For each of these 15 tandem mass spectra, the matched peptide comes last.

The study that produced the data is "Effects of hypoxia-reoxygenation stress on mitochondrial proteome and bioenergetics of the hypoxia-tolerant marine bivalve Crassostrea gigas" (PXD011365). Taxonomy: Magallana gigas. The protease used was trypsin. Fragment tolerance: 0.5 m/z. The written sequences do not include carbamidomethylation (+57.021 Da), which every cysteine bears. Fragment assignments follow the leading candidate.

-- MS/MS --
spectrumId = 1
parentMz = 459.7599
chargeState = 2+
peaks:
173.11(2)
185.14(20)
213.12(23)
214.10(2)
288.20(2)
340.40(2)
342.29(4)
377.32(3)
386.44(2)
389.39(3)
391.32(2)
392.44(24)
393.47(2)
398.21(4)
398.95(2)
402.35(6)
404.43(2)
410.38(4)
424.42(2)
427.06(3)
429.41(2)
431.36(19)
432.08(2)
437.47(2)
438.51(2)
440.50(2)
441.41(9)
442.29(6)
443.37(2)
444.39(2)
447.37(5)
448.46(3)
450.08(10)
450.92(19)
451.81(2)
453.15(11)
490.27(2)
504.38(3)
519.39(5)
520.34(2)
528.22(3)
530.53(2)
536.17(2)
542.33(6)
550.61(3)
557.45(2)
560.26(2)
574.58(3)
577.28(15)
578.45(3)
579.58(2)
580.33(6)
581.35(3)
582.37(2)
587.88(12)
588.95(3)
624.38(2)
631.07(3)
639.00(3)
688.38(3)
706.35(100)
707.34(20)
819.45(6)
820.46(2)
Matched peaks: [(185.14, "a2+"), (213.12, "b2+"), (342.29, "b3+"), (377.32, "y3+"), (450.92, "p-H2O++"), (542.33, "b5+"), (560.26, "y5-NH3+"), (577.28, "y5+"), (578.45, "y5+ M+1"), (688.38, "y6-H2O+"), (706.35, "y6+"), (707.34, "y6+ M+1"), (819.45, "y7+"), (820.46, "y7+ M+1")]
First choice: VLESLTEK
Confidence: almost certain
Competing matches: n/a
Error: -1.9 ppm
Cleavages seen: 4 of 7
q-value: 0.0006

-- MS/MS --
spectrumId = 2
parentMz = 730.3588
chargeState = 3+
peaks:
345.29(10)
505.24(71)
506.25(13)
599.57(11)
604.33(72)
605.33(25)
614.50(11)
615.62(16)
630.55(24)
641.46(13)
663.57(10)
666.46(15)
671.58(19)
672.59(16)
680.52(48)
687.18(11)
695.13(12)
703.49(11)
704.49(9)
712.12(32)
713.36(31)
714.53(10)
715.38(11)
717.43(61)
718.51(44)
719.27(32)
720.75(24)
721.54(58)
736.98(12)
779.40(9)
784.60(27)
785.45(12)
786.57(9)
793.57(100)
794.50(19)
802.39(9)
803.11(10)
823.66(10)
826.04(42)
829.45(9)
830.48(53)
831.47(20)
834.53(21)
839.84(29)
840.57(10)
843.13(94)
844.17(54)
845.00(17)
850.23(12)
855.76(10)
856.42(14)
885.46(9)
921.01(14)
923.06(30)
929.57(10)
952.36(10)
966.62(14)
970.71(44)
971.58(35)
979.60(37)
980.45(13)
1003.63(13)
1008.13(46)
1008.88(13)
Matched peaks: [(345.29, "y3+"), (505.24, "y4+"), (506.25, "y4+ M+1"), (604.33, "y5+"), (605.33, "y5+ M+1"), (680.52, "b11++"), (717.43, "y6+"), (736.98, "b12++"), (793.57, "b13++"), (830.48, "y7+"), (831.47, "y7+ M+1"), (843.13, "b14++"), (856.42, "b7+"), (923.06, "b15++"), (929.57, "y8+"), (979.60, "b16++"), (1008.13, "b17++")]
First choice: NQKQDELECDVLLVCIGR
Confidence: almost certain
Competing matches: n/a
Error: -3.2 ppm
Cleavages seen: 9 of 17
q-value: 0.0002

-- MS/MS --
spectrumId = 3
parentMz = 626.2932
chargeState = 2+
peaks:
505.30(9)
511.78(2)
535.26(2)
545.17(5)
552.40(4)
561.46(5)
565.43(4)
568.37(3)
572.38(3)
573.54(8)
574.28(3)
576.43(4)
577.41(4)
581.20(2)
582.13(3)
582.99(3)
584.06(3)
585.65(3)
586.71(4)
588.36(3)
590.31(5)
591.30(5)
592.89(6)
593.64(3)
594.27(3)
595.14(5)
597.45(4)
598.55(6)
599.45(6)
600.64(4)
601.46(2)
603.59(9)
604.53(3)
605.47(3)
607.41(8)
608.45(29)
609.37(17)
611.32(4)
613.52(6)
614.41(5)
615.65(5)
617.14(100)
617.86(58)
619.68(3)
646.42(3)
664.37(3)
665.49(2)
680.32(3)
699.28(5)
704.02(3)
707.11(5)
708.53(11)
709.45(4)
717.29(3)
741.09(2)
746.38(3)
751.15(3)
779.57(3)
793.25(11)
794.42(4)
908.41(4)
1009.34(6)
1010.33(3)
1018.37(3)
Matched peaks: [(505.30, "y8++"), (535.26, "y4+"), (588.36, "b5+"), (617.14, "p-H2O++"), (664.37, "y5+"), (699.28, "b6-H2O+"), (717.29, "b6+"), (793.25, "y6+"), (794.42, "y6+ M+1"), (908.41, "y7+")]
First choice: ELTDEEMEKK
Confidence: almost certain
Competing matches: n/a
Error: +1.4 ppm
Cleavages seen: 5 of 9
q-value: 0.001

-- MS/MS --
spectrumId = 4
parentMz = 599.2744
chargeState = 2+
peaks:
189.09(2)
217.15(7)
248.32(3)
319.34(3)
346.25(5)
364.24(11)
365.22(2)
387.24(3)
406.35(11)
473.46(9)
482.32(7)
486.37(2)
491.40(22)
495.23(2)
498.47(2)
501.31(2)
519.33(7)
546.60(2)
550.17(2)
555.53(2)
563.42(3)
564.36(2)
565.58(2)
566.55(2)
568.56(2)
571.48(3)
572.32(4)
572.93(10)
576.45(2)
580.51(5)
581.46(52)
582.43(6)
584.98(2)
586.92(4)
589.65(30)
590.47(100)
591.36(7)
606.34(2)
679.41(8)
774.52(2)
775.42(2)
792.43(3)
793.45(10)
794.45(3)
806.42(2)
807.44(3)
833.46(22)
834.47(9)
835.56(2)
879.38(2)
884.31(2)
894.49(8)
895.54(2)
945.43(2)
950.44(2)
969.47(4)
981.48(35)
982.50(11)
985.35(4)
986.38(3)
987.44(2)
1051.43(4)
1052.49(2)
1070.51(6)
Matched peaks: [(189.09, "a2+"), (217.15, "b2+"), (248.32, "y2+"), (319.34, "y3+"), (387.24, "b4-H2O+"), (406.35, "y4+"), (491.40, "y9++"), (590.47, "p-H2O++"), (774.52, "b7-H2O+"), (792.43, "b7+"), (793.45, "y7+"), (794.45, "y7+ M+1"), (879.38, "b8+"), (894.49, "y8+"), (895.54, "y8+ M+1"), (950.44, "b9+"), (981.48, "y9+"), (982.50, "y9+ M+1"), (1051.43, "b10+"), (1052.49, "b10+ M+1")]
First choice: SESTNCLSATK
Confidence: almost certain
Competing matches: n/a
Error: -0.1 ppm
Cleavages seen: 7 of 10
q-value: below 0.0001

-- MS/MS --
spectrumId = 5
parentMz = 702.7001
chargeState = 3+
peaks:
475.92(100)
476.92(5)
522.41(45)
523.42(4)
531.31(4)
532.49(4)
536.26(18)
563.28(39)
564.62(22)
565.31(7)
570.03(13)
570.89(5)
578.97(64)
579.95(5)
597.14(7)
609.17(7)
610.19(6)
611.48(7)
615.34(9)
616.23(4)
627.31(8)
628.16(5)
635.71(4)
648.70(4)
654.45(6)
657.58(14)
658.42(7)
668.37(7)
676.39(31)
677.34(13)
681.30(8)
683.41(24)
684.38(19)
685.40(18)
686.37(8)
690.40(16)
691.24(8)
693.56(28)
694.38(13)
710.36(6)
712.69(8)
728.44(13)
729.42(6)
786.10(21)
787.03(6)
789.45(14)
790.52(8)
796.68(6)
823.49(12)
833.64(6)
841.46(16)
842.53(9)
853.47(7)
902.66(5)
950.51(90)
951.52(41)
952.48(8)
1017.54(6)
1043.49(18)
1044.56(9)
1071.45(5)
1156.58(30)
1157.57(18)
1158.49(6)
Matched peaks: [(475.92, "y8++"), (522.41, "b9++"), (531.31, "a5+"), (532.49, "y9++"), (536.26, "y4+"), (570.03, "b10-H2O++"), (578.97, "b10++"), (627.31, "b11++"), (683.41, "y5+"), (786.10, "b14++"), (853.47, "y7+"), (950.51, "y8+"), (951.52, "y8+ M+1"), (1043.49, "b9+"), (1044.56, "b9+ M+1"), (1156.58, "b10+"), (1157.57, "b10+ M+1")]
First choice: TDVKDIQNEIPGLFPYTR
Confidence: highly likely
Competing matches: n/a
Error: -0.4 ppm
Cleavages seen: 5 of 17
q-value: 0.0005

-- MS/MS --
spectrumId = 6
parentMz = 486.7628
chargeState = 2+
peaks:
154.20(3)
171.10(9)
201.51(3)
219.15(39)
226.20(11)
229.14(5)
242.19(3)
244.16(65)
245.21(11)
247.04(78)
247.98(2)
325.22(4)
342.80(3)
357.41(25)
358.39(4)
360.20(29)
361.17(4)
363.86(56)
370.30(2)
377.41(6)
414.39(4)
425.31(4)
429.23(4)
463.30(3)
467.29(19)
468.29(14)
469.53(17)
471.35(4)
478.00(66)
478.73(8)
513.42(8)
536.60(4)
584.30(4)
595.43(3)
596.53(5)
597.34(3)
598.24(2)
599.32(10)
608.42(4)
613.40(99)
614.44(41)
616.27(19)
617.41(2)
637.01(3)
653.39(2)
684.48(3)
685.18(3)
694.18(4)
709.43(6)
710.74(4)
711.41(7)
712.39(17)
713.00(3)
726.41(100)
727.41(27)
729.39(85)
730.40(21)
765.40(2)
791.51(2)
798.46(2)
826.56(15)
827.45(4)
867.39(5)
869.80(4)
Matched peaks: [(219.15, "a2+"), (226.20, "y2-H2O+"), (229.14, "b2-H2O+"), (244.16, "y2+"), (247.04, "b2+"), (357.41, "y3+"), (358.39, "y3+ M+1"), (360.20, "b3+"), (361.17, "b3+ M+1"), (363.86, "y6++"), (467.29, "y4-H2O+"), (478.00, "p-H2O++"), (595.43, "y5-H2O+"), (599.32, "b5-NH3+"), (613.40, "y5+"), (614.44, "y5+ M+1"), (616.27, "b5+"), (617.41, "b5+ M+1"), (709.43, "y6-NH3+"), (711.41, "b6-H2O+"), (712.39, "b6-NH3+"), (726.41, "y6+"), (727.41, "y6+ M+1"), (729.39, "b6+"), (730.40, "b6+ M+1"), (798.46, "a7+"), (826.56, "b7+"), (827.45, "b7+ M+1")]
First choice: DMIQQLPK
Confidence: almost certain
Competing matches: n/a
Error: +0.0 ppm
Cleavages seen: 5 of 7
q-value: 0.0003

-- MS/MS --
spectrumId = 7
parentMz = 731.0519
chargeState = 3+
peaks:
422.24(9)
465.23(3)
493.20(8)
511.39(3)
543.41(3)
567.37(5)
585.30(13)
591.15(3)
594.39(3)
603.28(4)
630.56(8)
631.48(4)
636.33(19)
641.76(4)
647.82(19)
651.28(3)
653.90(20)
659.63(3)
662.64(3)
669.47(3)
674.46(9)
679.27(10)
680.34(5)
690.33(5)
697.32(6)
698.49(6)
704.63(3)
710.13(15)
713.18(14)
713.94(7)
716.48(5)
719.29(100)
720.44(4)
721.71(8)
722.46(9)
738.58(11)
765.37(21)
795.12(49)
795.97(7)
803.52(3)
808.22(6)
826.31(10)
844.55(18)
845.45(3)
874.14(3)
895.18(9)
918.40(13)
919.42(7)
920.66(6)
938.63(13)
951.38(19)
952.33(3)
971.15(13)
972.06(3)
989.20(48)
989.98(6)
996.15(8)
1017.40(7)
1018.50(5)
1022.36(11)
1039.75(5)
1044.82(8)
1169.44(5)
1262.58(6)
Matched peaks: [(585.30, "b6-H2O+ or y11-H2O++"), (594.39, "y11++"), (603.28, "b6+"), (674.46, "y6+ or y12++"), (710.13, "y13++"), (716.48, "b7+"), (738.58, "y14++"), (795.12, "y15++"), (844.55, "b9+ or y16++"), (895.18, "y17++"), (938.63, "y18++"), (989.20, "y19++"), (1039.75, "y20++")]
First choice: LTTSTVLGACGFHGDVLTLTK
Confidence: almost certain
Competing matches: n/a
Error: -0.7 ppm
Cleavages seen: 8 of 20
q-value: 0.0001

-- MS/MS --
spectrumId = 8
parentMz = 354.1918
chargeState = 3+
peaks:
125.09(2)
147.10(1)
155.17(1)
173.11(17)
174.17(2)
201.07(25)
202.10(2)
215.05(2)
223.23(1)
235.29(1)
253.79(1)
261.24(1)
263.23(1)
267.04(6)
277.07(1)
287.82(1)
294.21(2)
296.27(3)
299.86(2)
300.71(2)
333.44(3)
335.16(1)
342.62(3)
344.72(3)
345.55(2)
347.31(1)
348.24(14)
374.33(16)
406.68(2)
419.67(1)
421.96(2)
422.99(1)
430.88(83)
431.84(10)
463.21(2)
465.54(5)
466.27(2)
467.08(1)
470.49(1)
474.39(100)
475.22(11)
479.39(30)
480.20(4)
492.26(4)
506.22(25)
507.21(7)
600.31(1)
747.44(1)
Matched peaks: [(173.11, "a2+"), (201.07, "b2+"), (296.27, "b3-H2O+"), (300.71, "y5++"), (348.24, "p-H2O+++"), (374.33, "y6++"), (430.88, "y7++"), (463.21, "y4+"), (474.39, "y8++")]
First choice: LSLFHQGMK
Confidence: almost certain
Competing matches: n/a
Error: +0.0 ppm
Cleavages seen: 5 of 8
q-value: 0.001

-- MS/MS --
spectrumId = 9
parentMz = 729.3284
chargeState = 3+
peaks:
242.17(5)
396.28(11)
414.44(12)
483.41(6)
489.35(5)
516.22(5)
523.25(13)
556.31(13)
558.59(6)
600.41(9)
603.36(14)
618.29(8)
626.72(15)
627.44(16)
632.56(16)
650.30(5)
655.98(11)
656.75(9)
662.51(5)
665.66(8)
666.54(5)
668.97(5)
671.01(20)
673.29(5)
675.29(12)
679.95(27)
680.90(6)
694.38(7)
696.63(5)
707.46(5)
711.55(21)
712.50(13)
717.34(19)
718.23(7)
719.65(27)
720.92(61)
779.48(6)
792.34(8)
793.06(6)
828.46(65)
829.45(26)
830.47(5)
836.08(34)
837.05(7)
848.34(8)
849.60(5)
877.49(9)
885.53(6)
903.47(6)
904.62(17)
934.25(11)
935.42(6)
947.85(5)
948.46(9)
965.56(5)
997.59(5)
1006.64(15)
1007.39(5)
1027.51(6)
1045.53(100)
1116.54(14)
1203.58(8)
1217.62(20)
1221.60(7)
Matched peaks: [(483.41, "y8++"), (489.35, "y4+"), (516.22, "b5+"), (600.41, "y5-H2O+"), (603.36, "b6+"), (618.29, "y5+"), (632.56, "y17+++"), (671.01, "b13-H2O++"), (675.29, "y19+++ or y12-H2O++"), (679.95, "b13++"), (792.34, "y14++"), (828.46, "y7+"), (829.45, "y7+ M+1"), (836.08, "y15++"), (849.60, "b16++"), (904.62, "y16++ or b17-H2O++"), (934.25, "b9+"), (935.42, "b9+ M+1"), (965.56, "y8+"), (1006.64, "b19++"), (1116.54, "b11-H2O+"), (1203.58, "b12-H2O+"), (1221.60, "b12+")]
First choice: YGASHSDTDSLSHPLEQADR
Confidence: almost certain
Competing matches: n/a
Error: -1.8 ppm
Cleavages seen: 9 of 19
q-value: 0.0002

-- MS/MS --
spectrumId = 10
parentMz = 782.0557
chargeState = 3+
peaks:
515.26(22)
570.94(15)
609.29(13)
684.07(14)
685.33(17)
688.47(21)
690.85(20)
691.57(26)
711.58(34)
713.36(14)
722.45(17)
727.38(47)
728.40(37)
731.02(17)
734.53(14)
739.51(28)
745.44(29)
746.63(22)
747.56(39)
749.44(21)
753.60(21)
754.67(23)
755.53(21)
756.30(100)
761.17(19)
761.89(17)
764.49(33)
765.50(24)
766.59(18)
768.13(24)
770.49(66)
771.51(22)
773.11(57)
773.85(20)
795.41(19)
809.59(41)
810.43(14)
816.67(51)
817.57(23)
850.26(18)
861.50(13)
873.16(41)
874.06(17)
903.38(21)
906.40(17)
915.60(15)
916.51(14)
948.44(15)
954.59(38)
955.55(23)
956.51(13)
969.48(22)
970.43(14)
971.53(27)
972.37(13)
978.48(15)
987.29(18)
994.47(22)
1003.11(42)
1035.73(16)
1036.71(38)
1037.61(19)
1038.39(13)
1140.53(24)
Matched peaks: [(515.26, "y4+"), (684.07, "y11++"), (688.47, "b11++"), (713.36, "b6+"), (727.38, "y6+"), (745.44, "b12++"), (809.59, "b13++"), (816.67, "y13++"), (850.26, "b7+"), (873.16, "y14++"), (915.60, "b15++"), (954.59, "y15++"), (969.48, "y8+"), (970.43, "y8+ M+1"), (978.48, "b8+")]
First choice: SGEYYLHQFLHNQPDLNLR
Confidence: almost certain
Competing matches: n/a
Error: +2.4 ppm
Cleavages seen: 9 of 18
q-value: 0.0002

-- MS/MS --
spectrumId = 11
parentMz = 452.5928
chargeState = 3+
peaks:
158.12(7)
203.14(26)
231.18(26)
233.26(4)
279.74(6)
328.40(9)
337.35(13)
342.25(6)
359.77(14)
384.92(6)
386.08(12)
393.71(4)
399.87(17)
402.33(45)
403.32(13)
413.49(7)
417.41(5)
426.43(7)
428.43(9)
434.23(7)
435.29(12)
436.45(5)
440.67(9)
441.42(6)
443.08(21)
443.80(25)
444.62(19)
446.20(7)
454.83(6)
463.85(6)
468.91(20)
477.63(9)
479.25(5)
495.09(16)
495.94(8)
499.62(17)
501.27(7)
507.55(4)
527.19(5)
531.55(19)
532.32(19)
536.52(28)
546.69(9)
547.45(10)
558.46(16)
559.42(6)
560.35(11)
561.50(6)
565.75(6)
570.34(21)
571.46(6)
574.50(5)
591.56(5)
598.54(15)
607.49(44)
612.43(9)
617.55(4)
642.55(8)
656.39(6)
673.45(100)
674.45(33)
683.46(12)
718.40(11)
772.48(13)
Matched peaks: [(158.12, "y1-NH3+"), (337.35, "y6++"), (342.25, "b7++"), (386.08, "b4+"), (393.71, "y7++"), (399.87, "b8++"), (402.33, "y3+"), (403.32, "y3+ M+1"), (428.43, "b9++"), (468.91, "b10-H2O++"), (501.27, "y4+"), (558.46, "y5+"), (559.42, "y5+ M+1"), (570.34, "b6+"), (571.46, "b6+ M+1"), (591.56, "b12++"), (607.49, "y11++"), (673.45, "y6+"), (674.45, "y6+ M+1"), (683.46, "b7+")]
First choice: AADKLAIDGVNIR
Confidence: almost certain
Competing matches: n/a
Error: -0.2 ppm
Cleavages seen: 8 of 12
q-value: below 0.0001

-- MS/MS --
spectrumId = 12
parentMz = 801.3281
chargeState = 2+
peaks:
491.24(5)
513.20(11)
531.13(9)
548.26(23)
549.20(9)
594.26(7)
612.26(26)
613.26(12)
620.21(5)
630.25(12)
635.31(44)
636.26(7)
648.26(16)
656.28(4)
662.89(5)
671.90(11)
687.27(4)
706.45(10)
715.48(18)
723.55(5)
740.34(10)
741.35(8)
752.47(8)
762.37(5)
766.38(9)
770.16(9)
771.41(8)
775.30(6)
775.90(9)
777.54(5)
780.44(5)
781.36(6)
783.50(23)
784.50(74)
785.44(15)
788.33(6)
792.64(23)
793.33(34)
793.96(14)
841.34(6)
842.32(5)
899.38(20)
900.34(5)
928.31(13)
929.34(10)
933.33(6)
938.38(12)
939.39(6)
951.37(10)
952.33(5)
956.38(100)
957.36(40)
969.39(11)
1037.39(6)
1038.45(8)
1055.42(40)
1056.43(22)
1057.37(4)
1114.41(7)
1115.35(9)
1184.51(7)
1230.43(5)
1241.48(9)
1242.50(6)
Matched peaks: [(594.26, "y4-H2O+"), (612.26, "y4+"), (613.26, "y4+ M+1"), (656.28, "b7-H2O+"), (740.34, "y6+"), (792.64, "p-H2O++"), (841.34, "y7+"), (928.31, "y8+"), (1114.41, "y10+")]
First choice: VGSEDGESTGACNYR
Confidence: highly likely
Competing matches: n/a
Error: -0.4 ppm
Cleavages seen: 5 of 14
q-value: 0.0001

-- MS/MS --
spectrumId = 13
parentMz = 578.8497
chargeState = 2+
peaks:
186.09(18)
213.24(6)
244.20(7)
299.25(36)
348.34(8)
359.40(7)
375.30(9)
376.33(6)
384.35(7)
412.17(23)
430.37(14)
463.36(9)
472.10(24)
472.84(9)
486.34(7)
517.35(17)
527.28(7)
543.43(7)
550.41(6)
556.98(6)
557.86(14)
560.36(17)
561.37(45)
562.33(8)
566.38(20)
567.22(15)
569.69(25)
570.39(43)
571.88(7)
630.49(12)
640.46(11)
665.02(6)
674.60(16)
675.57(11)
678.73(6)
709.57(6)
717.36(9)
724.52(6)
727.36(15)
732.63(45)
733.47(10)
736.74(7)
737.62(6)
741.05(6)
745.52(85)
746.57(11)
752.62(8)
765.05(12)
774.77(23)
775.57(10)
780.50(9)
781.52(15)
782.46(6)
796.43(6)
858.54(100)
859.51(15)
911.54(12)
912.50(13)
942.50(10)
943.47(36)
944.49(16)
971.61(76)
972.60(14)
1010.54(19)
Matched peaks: [(186.09, "b2+"), (299.25, "b3+"), (359.40, "y3+"), (384.35, "a4+"), (412.17, "b4+"), (430.37, "y4+"), (486.34, "y9++"), (517.35, "y5+"), (527.28, "b5+"), (550.41, "y10++"), (630.49, "y6+"), (640.46, "b6+"), (727.36, "b7+"), (745.52, "y7+"), (746.57, "y7+ M+1"), (780.50, "b8-H2O+"), (858.54, "y8+"), (859.51, "y8+ M+1"), (911.54, "b9+"), (971.61, "y9+"), (972.60, "y9+ M+1"), (1010.54, "b10+")]
First choice: GQLIDLSALVK
Confidence: almost certain
Competing matches: n/a
Error: -1.3 ppm
Cleavages seen: 10 of 10
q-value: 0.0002

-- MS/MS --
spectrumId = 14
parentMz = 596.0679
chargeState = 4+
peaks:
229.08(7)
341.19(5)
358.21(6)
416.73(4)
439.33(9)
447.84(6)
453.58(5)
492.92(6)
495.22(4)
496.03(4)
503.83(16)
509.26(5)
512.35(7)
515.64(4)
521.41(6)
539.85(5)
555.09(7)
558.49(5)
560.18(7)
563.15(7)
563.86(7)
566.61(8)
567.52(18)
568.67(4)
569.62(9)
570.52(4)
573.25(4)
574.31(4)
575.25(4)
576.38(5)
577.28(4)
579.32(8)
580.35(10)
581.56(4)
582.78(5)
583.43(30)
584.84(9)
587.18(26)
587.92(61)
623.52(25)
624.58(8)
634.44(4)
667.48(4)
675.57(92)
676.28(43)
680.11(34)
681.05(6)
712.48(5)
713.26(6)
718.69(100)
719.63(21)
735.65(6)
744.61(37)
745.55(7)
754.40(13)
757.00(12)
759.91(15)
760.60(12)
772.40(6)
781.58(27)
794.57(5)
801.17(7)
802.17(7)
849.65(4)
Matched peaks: [(229.08, "b2+"), (358.21, "b3+"), (623.52, "y11++"), (675.57, "y6+ or y18+++"), (680.11, "y12++"), (718.69, "y19+++"), (744.61, "y13++"), (781.58, "b7+"), (849.65, "y15++")]
First choice: NNEGRLPLELTKDPECAALIK
Confidence: almost certain
Competing matches: n/a
Error: +0.2 ppm
Cleavages seen: 7 of 20
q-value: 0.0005

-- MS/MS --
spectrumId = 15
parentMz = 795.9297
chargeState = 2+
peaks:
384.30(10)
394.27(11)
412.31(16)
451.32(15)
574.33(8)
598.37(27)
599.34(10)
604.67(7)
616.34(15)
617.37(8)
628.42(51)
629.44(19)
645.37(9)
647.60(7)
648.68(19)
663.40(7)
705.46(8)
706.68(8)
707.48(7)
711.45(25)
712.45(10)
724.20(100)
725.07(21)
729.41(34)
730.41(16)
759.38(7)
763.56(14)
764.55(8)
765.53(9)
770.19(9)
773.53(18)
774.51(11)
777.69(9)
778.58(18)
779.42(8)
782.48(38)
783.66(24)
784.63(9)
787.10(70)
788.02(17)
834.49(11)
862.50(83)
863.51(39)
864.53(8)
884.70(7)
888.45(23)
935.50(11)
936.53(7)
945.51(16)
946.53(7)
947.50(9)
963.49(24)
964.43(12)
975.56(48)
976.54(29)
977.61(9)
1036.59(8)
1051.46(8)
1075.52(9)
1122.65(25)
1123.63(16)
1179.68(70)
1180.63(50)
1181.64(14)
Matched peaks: [(384.30, "a5+ or y4-H2O+"), (394.27, "b5-H2O+"), (412.31, "b5+"), (451.32, "b6-H2O+"), (598.37, "b7-H2O+"), (599.34, "b7-H2O+ M+1"), (616.34, "b7+"), (628.42, "y6+"), (629.44, "y6+ M+1"), (711.45, "b8-H2O+"), (712.45, "b8-H2O+ M+1"), (724.20, "y14++"), (729.41, "b8+"), (730.41, "b8+ M+1"), (782.48, "b9-H2O+"), (783.66, "b9-H2O+ M+1"), (787.10, "p-H2O++"), (862.50, "y8+"), (863.51, "y8+ M+1"), (935.50, "a10+"), (945.51, "b10-H2O+"), (963.49, "b10+"), (964.43, "b10+ M+1"), (975.56, "y9+"), (976.54, "y9+ M+1"), (1122.65, "y10+"), (1123.63, "y10+ M+1"), (1179.68, "y11+"), (1180.63, "y11+ M+1")]
First choice: SGPGLGFIAYPEALAK
Confidence: highly likely
Competing matches: n/a
Error: -0.3 ppm
Cleavages seen: 6 of 15
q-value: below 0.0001